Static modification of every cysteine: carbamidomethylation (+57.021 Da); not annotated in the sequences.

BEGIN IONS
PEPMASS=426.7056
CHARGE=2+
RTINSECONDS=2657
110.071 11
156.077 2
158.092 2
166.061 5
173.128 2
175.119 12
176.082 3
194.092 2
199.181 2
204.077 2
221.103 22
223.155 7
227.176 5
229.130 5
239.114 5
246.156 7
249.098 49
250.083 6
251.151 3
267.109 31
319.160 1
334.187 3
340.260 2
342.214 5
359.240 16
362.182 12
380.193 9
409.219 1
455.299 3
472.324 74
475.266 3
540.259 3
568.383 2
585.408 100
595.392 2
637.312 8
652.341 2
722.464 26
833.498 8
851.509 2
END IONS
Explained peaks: 175.119 y1 +R, 409.219 y3 +FS, 540.259 y4 +M, 637.312 y5 +P, 319.160 y5²⁺, 158.092 y1-NH3
Putative peptide: TNPMFSR (prob. 90%)
Mods: none
Precursor error: +0.8 ppm
Intensity explained: 6%
Bond coverage: 4 of 6
Observed mass: 851.397 Da
Likely co-fragmented peptide: EHILLAR/2 at m/z 426.26, with 246.156 y2, 267.109 b2, 359.240 y3, 380.193 b3, 472.324 y4, 585.408 y5, 722.464 y6

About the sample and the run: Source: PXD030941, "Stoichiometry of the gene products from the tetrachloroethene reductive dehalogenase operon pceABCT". Proteolysis was carried out with trypsin. Measured on Orbitrap Exploris 480.